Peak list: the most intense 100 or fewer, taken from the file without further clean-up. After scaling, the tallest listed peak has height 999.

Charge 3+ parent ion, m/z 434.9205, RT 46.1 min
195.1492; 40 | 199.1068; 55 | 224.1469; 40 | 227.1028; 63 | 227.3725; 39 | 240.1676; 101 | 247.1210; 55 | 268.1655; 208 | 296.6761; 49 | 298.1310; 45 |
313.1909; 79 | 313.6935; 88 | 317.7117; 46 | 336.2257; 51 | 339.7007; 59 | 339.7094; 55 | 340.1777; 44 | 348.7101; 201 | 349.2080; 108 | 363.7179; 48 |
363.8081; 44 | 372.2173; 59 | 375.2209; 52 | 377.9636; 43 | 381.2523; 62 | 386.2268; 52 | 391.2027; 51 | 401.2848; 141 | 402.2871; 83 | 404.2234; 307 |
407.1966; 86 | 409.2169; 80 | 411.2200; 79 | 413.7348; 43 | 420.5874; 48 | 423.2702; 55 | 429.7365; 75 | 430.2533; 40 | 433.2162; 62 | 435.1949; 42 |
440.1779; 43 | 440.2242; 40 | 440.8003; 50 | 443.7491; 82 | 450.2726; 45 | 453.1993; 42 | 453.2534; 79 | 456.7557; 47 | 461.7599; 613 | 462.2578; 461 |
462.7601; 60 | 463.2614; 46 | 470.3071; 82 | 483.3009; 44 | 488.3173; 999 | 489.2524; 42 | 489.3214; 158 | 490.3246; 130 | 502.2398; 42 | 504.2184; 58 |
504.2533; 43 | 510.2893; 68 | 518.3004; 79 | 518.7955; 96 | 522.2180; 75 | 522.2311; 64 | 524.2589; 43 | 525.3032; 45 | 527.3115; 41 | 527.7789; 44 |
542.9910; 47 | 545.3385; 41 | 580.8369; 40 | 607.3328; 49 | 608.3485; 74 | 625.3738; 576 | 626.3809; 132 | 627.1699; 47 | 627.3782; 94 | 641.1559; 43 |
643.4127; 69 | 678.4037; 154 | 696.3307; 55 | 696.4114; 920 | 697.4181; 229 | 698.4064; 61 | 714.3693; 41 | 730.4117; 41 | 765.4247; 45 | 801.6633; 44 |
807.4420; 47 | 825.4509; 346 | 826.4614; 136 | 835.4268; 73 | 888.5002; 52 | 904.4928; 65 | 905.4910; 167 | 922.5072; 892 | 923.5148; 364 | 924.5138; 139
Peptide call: no peptide assigned

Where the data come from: The biological material was derived from Homo sapiens. Sample conditions: strain: FreeStyle 293-F; material: cells; treatment: vehicle (DMSO); time: 10 min. Proteins were proteolysed with trypsin.